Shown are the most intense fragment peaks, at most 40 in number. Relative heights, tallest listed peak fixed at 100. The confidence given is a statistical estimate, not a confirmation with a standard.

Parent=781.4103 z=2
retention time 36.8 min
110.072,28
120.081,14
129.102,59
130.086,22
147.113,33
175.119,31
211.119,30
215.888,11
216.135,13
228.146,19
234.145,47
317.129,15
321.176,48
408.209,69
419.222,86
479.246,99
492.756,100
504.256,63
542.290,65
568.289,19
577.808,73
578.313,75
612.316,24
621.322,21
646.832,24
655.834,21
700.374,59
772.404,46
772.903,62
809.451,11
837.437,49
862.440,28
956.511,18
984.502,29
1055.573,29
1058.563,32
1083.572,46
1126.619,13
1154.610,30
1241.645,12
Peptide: ARFEPVHFVASSSK
ID confidence: very strong, 99%
Competing matches: -
Modified residues: none
Chemical formula: C71H108N20O20
Precursor error: +0.7 ppm
Protein's organism: Mus musculus
Stretches of unproven order: A1-R2, F3-E4, P5-V6
Identified fragments:
110.072 → H immonium
120.081 → F immonium
129.102 → y1-H2O
130.086 → y1-NH3
147.113 → y1
211.119 → b2-NH3
216.135 → y2-H2O
228.146 → b2
234.145 → y2
321.176 → y3
408.209 → y4
419.222 → b7²⁺
479.246 → y5
492.756 → b8²⁺
504.256 → b4
542.290 → b9²⁺
577.808 → b10²⁺
578.313 → y6
612.316 → b11-H2O²⁺
621.322 → b11²⁺
655.834 → b12-H2O²⁺
700.374 → b6
772.404 → precursor-H2O²⁺
772.903 → precursor-NH3²⁺
837.437 → b7
862.440 → y8
956.511 → a8
984.502 → b8
1055.573 → a9
1058.563 → y10
1083.572 → b9
1126.619 → a10
1154.610 → b10
1241.645 → b11

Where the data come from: The sample was sourced from Mus musculus. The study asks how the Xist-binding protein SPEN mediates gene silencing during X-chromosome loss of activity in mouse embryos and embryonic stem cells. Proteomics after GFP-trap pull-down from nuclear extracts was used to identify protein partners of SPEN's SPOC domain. Recorded for this sample: material: nuclear extract; extract: GFP-trap immunoprecipitate. The peptides come from proteins digested with trypsin. The peptide ions were fragmented by HCD; the mass spectrometer was Q Exactive HF-X.